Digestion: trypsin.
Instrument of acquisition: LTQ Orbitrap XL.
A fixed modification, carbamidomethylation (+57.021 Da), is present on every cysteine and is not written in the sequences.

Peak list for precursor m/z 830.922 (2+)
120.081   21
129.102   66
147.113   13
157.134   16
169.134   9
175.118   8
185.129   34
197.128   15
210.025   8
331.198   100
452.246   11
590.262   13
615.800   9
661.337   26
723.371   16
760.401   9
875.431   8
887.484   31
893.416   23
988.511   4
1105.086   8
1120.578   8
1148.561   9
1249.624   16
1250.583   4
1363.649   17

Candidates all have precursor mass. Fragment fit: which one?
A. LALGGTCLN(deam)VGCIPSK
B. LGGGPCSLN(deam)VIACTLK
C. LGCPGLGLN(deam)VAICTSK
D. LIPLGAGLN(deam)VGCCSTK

Pick A, LALGGTCLN(deam)VGCIPSK. Number of matched b and y ions: 9 for A, 1 for B, 1 for C and 1 for D.

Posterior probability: 99%
Ion assignments: y1 147.113 | y3 331.198 | y6 661.337 | y7 760.401 | y8 875.431 | y9 988.511 | y10 1148.561 | y13 1363.649 | b2 185.129 | y1-H2O 129.102 | a2 157.134